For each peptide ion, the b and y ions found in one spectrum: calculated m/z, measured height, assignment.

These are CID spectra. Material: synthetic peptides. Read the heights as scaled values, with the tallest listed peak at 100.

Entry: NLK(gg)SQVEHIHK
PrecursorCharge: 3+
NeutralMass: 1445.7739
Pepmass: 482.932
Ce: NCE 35
peak_mz: [762.4257, 685.3628, 666.8727, 663.3573, 650.8415, 610.3307, 582.3120, 557.3042, 534.3147, 525.7700, 489.2618, 470.2722, 457.2405, 397.2558, 392.7192, 381.7165, 332.1823, 284.1717, 267.6610, 228.1343, 147.1128]
abundance: [4, 3, 16, 13, 22, 100, 9, 3, 5, 2, 17, 20, 3, 2, 2, 4, 2, 3, 2, 11, 2]
label: ["y6", "b5", "y10++", "y5", "b10++", "y9++", "b9++", "b4", "y4", "b8++", "y8++", "b3", "b7++", "y3", "b6++", "y6++", "y5++", "y2", "y4++", "b2", "y1"]

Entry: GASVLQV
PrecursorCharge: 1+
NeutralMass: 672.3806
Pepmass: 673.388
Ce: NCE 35
peak_mz: [556.3090, 545.3293, 458.2973, 428.2504, 359.2289, 315.1663, 246.1448]
abundance: [100, 10, 5, 62, 24, 12, 11]
label: ["b6", "y5", "y4", "b5", "y3", "b4", "y2"]

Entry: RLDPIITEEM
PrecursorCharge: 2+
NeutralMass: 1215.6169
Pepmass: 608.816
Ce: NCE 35
peak_mz: [1067.5731, 947.4390, 938.5306, 832.4121, 809.4880, 708.4403, 622.2753, 595.3562, 534.2902, 509.1912, 469.7689, 408.1435, 405.2476, 385.2194, 354.7238, 298.1818, 279.1009, 270.1924]
abundance: [22, 1, 28, 6, 20, 100, 11, 23, 40, 65, 6, 7, 1, 7, 1, 1, 12, 1]
label: ["b9", "y8", "b8", "y7", "b7", "b6", "y5", "b5", "b9++", "y4", "b8++", "y3", "b7++", "b3", "b6++", "b5++", "y2", "b2"]

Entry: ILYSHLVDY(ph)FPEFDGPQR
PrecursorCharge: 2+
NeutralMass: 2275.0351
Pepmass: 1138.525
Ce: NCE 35
peak_mz: [1886.8109, 1876.8193, 1819.7979, 1799.7789, 1704.7710, 1662.7200, 1557.7025, 1549.6359, 1450.5675, 1428.6599, 1335.5405, 1331.6072, 1184.5387, 1092.5109, 1081.9828, 1051.4690, 1025.4408, 945.4424, 943.9091, 941.5091, 910.4026, 900.3931, 848.3897, 831.8636, 826.4822, 727.4138, 719.3471, 714.8336, 614.3297, 572.2787, 546.7591, 477.2708, 457.2518, 400.2303]
abundance: [1, 2, 57, 2, 10, 24, 16, 55, 60, 3, 56, 62, 29, 40, 6, 1, 26, 100, 26, 45, 1, 14, 4, 1, 37, 34, 19, 2, 15, 10, 1, 1, 81, 2]
label: ["y15", "b15", "b14", "y14", "b13", "y13", "b12", "y12", "y11", "b11", "y10", "b10", "b9", "y9", "y17++", "b17++", "y16++", "y8", "y15++", "b8", "b14++", "y14++", "y7", "y13++", "b7", "b6", "y6", "b11++", "b5", "y5", "y9++", "b4", "y4", "y3"]

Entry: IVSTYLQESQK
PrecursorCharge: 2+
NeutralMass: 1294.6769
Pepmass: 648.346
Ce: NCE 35
peak_mz: [1182.6001, 1149.5786, 1083.5317, 1021.5201, 996.4996, 934.4880, 895.4520, 805.4454, 732.3887, 677.3868, 619.3046, 591.8037, 564.3028, 542.2695, 498.7535, 491.2460, 448.2296, 401.2395, 362.2034, 300.1918, 275.1714, 213.1598]
abundance: [2, 5, 100, 3, 14, 8, 24, 8, 48, 7, 30, 4, 14, 23, 2, 18, 3, 2, 12, 4, 1, 14]
label: ["y10", "b10", "y9", "b9", "y8", "b8", "y7", "b7", "y6", "b6", "y5", "y10++", "b5", "y9++", "y8++", "y4", "y7++", "b4", "y3", "b3", "y2", "b2"]

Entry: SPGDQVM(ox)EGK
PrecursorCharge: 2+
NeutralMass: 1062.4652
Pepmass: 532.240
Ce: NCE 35
peak_mz: [976.4404, 917.3669, 879.3876, 860.3455, 822.3662, 731.3029, 707.3392, 584.2675, 579.2807, 488.7238, 485.1991, 480.2122, 440.1975, 411.6867, 357.1405, 354.1733, 333.1768, 242.1135, 204.1343, 185.0921]
abundance: [1, 4, 45, 16, 14, 4, 28, 9, 12, 100, 9, 27, 13, 1, 21, 2, 7, 5, 9, 9]
label: ["y9", "b9", "y8", "b8", "y7", "b7", "y6", "b6", "y5", "y9++", "b5", "y4", "y8++", "y7++", "b4", "y6++", "y3", "b3", "y2", "b2"]

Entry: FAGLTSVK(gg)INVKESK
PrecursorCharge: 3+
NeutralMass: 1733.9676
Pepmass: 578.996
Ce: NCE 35
peak_mz: [794.9383, 758.9383, 751.4223, 730.4276, 704.3937, 673.8856, 623.3617, 530.3115, 490.2660, 389.2183, 276.1343, 234.1448, 219.1128]
abundance: [11, 100, 4, 6, 1, 41, 11, 4, 1, 2, 4, 2, 6]
label: ["b14++", "y13++", "b13++", "y12++", "y6", "y11++", "y10++", "y8++", "b5", "b4", "b3", "y2", "b2"]

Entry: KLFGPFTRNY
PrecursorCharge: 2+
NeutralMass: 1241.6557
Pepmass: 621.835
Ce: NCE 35
peak_mz: [1114.5680, 1061.5891, 1001.4839, 947.5461, 854.4155, 797.3940, 791.4450, 700.3413, 690.3973, 557.7877, 553.2729, 543.3289, 531.2982, 501.2456, 474.2767, 452.2252, 446.2762, 427.7114, 399.2007, 389.2547, 242.1863, 182.0812]
abundance: [39, 3, 100, 2, 65, 41, 2, 4, 3, 3, 7, 1, 23, 7, 7, 4, 8, 6, 11, 8, 8, 2]
label: ["y9", "b9", "y8", "b8", "y7", "y6", "b7", "y5", "b6", "y9++", "y4", "b5", "b9++", "y8++", "b8++", "y3", "b4", "y7++", "y6++", "b3", "b2", "y1"]

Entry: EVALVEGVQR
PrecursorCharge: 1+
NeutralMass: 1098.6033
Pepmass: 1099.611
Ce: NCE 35
peak_mz: [970.5680, 925.4989, 871.4996, 800.4625, 797.4404, 698.3719, 687.3784, 641.3505, 588.3100, 512.3079, 459.2674, 413.2395]
abundance: [68, 2, 8, 9, 7, 12, 6, 2, 4, 5, 100, 8]
label: ["y9", "b9", "y8", "y7", "b8", "b7", "y6", "b6", "y5", "b5", "y4", "b4"]